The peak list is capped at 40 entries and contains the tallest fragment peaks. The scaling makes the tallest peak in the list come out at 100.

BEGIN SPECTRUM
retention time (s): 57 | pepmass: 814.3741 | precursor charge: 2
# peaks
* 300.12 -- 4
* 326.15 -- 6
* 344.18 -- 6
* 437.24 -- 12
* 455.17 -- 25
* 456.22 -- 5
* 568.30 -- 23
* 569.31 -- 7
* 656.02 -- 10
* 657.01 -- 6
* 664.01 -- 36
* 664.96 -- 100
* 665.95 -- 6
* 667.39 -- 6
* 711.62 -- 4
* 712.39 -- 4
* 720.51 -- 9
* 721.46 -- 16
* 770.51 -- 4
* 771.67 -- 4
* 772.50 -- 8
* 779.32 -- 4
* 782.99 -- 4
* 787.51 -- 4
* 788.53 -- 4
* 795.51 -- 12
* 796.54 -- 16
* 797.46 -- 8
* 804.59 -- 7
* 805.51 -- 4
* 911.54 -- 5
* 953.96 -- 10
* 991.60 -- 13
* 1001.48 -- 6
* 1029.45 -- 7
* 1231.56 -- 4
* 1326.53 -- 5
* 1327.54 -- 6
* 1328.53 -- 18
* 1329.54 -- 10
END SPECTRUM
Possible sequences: not identified

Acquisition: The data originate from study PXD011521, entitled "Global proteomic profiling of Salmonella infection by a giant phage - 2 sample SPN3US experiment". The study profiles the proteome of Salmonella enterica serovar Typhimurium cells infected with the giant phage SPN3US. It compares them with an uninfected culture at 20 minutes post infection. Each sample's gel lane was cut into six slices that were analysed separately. The proteins were cleaved with trypsin. The data come from LTQ Orbitrap Velos. Fragment m/z values are accurate only to about 0.5.